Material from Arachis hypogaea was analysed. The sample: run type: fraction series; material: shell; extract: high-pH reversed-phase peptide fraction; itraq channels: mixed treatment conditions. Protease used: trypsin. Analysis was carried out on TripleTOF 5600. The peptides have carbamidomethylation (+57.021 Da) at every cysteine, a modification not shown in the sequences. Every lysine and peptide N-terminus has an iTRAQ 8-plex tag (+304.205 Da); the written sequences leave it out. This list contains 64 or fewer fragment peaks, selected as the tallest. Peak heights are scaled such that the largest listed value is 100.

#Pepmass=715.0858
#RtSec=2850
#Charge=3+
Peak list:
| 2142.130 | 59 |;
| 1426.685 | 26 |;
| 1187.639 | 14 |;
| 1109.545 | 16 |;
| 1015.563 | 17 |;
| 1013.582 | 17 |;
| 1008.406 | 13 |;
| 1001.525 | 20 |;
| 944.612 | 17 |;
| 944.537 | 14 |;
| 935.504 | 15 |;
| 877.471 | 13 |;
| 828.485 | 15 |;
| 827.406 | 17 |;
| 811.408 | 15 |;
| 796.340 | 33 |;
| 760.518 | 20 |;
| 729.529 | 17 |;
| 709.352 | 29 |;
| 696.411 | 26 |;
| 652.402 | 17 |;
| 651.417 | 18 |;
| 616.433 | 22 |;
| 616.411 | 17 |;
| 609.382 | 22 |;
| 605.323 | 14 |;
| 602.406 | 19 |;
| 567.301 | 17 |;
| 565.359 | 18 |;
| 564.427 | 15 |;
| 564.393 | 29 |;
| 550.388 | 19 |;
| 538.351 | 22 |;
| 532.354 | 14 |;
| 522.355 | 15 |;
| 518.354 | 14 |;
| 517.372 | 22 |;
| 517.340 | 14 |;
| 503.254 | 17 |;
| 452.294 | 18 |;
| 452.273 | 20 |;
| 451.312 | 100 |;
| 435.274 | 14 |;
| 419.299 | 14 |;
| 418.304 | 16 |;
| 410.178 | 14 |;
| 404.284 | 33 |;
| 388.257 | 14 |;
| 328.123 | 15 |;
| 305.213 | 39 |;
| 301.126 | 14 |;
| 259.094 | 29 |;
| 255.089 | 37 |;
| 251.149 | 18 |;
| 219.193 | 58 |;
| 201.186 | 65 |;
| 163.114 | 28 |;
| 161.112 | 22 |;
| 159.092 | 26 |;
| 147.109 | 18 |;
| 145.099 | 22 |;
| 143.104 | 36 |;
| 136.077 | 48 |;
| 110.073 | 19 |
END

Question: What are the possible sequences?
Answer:
#1 VIVLGTGWGGTSFLK, probability 99%

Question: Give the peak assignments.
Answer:
mz,ion
159.09,immonium W
305.21,tag ion
404.28,b1
451.31,y1
517.37,b2
564.39,y2
616.43,b3
729.53,b4
944.61,b7
1013.58,y7

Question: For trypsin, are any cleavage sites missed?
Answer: Zero.

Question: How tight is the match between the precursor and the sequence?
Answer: The calculated value is m/z 715.0960, and the resulting error is -14.3 ppm.

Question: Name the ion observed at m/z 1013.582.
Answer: The ion at m/z 1013.582 is y7, corresponding to the last 7 residues (GGTSFLK), charge 1+.

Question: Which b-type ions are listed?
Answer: b1, b2, b3, b4 and b7.